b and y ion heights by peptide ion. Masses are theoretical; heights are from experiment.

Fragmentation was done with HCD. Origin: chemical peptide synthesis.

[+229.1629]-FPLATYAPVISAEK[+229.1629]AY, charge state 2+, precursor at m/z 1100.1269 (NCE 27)
377.239 = 999 "b1"
587.375 = 190 "b3"
610.376 = 160 "y3"
658.413 = 280 "b4"
759.460 = 170 "b5"
897.488 = 130 "y6"
912.011 = 260 "y15^2"
922.524 = 220 "b6"
974.071 = 270 "b14^2"
993.561 = 430 "b7"
1009.590 = 250 "b15^2"
1010.572 = 270 "y7"
1206.693 = 470 "y9"
1277.730 = 250 "y10"
1440.794 = 100 "y11"
1541.841 = 100 "y12"
1823.015 = 100 "y15"

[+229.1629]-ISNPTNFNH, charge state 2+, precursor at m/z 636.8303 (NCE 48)
156.077 = 759 "y1"
270.120 = 60 "y2"
343.254 = 440 "b1"
430.286 = 509 "b2"
544.329 = 999 "b3"
641.382 = 80 "b4"
742.430 = 50 "b5"
856.473 = 60 "b6"

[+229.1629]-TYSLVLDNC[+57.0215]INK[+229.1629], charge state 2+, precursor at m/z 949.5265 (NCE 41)
331.218 = 589 "b1"
376.276 = 480 "y1"
490.319 = 430 "y2"
494.281 = 420 "b2"
581.313 = 999 "b3"
603.403 = 120 "y3"
694.397 = 819 "b4"
763.433 = 80 "y4"
793.466 = 549 "b5"
877.476 = 190 "y5"
906.550 = 100 "b6"
992.503 = 90 "y6"
1021.577 = 230 "b7"
1105.587 = 140 "y7"
1135.620 = 50 "b8"
1204.656 = 70 "y8"

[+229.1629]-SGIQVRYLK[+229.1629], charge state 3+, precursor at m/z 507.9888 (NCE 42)
245.184 = 20 "y2^2"
317.202 = 130 "b1"
374.224 = 529 "b2"
376.276 = 899 "y1"
404.766 = 40 "y4^2"
435.772 = 300 "b6^2"
454.300 = 40 "y5^2"
487.308 = 999 "b3"
489.360 = 649 "y2"
517.303 = 70 "b7^2"
518.329 = 40 "y6^2"
573.845 = 70 "b8^2"
574.871 = 30 "y7^2"
603.382 = 140 "y8^2"
615.366 = 779 "b4"
652.423 = 649 "y3"
714.435 = 160 "b5"

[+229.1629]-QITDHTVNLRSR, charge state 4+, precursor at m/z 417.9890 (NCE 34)
175.119 = 569 "y1"
209.630 = 20 "y3^2"
262.151 = 140 "y2"
266.172 = 20 "y4^2"
323.193 = 30 "y5^2"
328.190 = 70 "y8^3"
358.229 = 999 "b1"
366.532 = 20 "y9^3"
372.727 = 150 "y6^2"
412.727 = 30 "b5^2"
423.251 = 559 "y7^2"
463.251 = 30 "b6^2"
471.313 = 280 "b2"
491.781 = 310 "y8^2"
549.294 = 90 "y9^2"
572.361 = 60 "b3"
599.818 = 50 "y10^2"
626.348 = 50 "b9^2"
645.379 = 50 "y5"
656.360 = 30 "y11^2"
687.387 = 320 "b4"
744.448 = 30 "y6"
845.495 = 20 "y7"

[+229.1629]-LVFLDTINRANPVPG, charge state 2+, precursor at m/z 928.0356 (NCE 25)
173.092 = 80 "y2"
343.254 = 70 "b1"
369.213 = 20 "y4"
442.323 = 80 "b2"
589.391 = 30 "b3"
702.475 = 40 "b4"
743.933 = 70 "b11^2"
792.459 = 60 "b12^2"
817.502 = 90 "b5"
824.437 = 10 "y8"
841.993 = 999 "b13^2"
890.520 = 20 "b14^2"
1038.569 = 70 "y10"
1153.596 = 20 "y11"
1413.749 = 30 "y13"
1486.858 = 20 "b11"
1512.817 = 20 "y14"

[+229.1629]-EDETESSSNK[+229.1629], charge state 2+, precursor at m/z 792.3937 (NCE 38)
359.213 = 519 "b1"
376.276 = 410 "y1"
474.240 = 999 "b2"
490.319 = 220 "y2"
577.351 = 190 "y3"
603.282 = 480 "b3"
664.383 = 260 "y4"
704.330 = 230 "b4"
751.415 = 559 "y5"
833.373 = 380 "b5"
880.457 = 200 "y6"
920.405 = 290 "b6"
981.505 = 350 "y7"
1110.548 = 280 "y8"
1208.512 = 170 "b9"
1225.575 = 310 "y9"

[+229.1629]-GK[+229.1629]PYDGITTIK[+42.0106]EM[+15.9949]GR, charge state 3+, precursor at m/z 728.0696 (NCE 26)
175.119 = 30 "y1"
232.140 = 20 "y2"
287.192 = 10 "b1"
322.728 = 90 "b2^2"
379.176 = 40 "y3"
396.208 = 10 "y6^2"
452.786 = 50 "b4^2"
508.218 = 10 "y4"
510.300 = 999 "b5^2"
538.811 = 50 "b6^2"
595.353 = 160 "b7^2"
644.450 = 20 "b2"
645.877 = 90 "b8^2"
696.400 = 100 "b9^2"
752.942 = 80 "b10^2"
791.408 = 20 "y6"
837.995 = 70 "b11^2"
892.456 = 30 "y7"
902.516 = 70 "b12^2"
993.503 = 40 "y8"
1163.609 = 110 "y10"
1189.698 = 10 "b7"
1278.636 = 10 "y11"

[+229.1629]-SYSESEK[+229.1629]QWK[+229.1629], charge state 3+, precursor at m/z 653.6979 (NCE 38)
317.202 = 360 "b1"
376.276 = 999 "y1"
480.266 = 140 "b2"
524.339 = 380 "y4^2"
562.355 = 370 "y2"
567.298 = 70 "b3"
588.861 = 90 "y5^2"
632.377 = 529 "y6^2"
635.340 = 180 "b7^2"
690.414 = 310 "y3"
696.340 = 250 "b4"
696.898 = 90 "y7^2"
699.369 = 310 "b8^2"
740.414 = 230 "y8^2"
783.372 = 90 "b5"
792.409 = 150 "b9^2"
821.946 = 230 "y9^2"
912.415 = 180 "b6"

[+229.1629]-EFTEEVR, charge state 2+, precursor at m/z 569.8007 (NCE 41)
175.119 = 729 "y1"
274.187 = 999 "y2"
359.213 = 330 "b1"
403.230 = 160 "y3"
506.281 = 220 "b2"
532.273 = 40 "y4"
607.329 = 280 "b3"
633.320 = 70 "y5"
736.371 = 539 "b4"
780.389 = 210 "y6"
865.414 = 440 "b5"

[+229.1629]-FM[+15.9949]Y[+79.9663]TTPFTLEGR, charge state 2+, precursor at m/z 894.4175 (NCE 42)
175.119 = 430 "y1"
232.140 = 999 "y2"
361.183 = 210 "y3"
377.239 = 699 "b1"
474.267 = 220 "y4"
524.274 = 110 "b2"
575.315 = 170 "y5"
722.383 = 40 "y6"
767.304 = 30 "b3"
819.436 = 699 "y7"
868.351 = 40 "b4"
920.484 = 290 "y8"
969.399 = 70 "b5"
1021.531 = 80 "y9"
1264.561 = 50 "y10"

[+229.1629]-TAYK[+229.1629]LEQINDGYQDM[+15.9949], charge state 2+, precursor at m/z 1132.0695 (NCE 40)
166.053 = 290 "y1"
281.080 = 240 "y2"
331.218 = 400 "b1"
402.255 = 500 "b2"
409.139 = 60 "y3"
565.318 = 350 "b3"
646.884 = 999 "b7^2"
703.426 = 170 "b8^2"
760.448 = 190 "b9^2"
817.961 = 440 "b10^2"
846.472 = 210 "b11^2"
922.576 = 320 "b4"
928.004 = 20 "b12^2"
1035.660 = 150 "b5"
1164.703 = 200 "b6"
1292.761 = 130 "b7"